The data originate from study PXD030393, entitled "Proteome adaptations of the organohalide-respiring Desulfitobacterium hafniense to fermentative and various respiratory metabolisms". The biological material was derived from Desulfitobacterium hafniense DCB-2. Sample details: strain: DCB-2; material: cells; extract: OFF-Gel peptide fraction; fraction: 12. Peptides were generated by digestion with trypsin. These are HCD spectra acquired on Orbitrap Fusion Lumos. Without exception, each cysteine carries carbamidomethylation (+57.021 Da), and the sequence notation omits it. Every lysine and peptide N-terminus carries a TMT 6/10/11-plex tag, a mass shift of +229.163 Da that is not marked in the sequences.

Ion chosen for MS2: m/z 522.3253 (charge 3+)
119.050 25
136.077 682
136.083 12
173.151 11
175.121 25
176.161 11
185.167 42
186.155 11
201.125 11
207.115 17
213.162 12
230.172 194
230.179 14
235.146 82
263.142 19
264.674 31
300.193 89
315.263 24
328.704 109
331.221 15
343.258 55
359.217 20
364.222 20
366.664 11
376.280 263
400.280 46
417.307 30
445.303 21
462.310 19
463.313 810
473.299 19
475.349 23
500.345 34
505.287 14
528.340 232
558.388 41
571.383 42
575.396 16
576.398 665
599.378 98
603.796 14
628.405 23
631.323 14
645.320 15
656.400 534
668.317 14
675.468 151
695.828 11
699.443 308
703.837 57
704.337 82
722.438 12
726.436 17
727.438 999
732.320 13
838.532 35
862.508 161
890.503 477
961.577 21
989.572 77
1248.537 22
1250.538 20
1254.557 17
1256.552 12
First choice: LGQAGAYVLSK 99%
Formula: C66[13C]8H123N15[15N]2O19 | Theoretical neutral mass: 1563.9390 Da | Matched intensity: 89% | From protein: Phosphoglucosamine mutase (glmM, Q24NW7) | Measured neutral mass: 1563.954 Da
Identified fragments:
376.280  y1
463.313  y2
576.398  y3
675.468  y4
838.532  y5
343.258  b1
400.280  b2
528.340  b3
599.378  b4
656.400  b5
727.438  b6
890.503  b7
989.572  b8
445.303  y2-H2O
558.388  y3-H2O
315.263  a1
500.345  a3
571.383  a4
628.405  a5
699.443  a6
862.508  a7
961.577  a8
185.167  int. VL-CO
201.125  int. LS
213.162  int. VL
235.146  int. YV-CO
263.142  int. YV
300.193  int. VLS
136.077  imm. Y
230.172  whole tag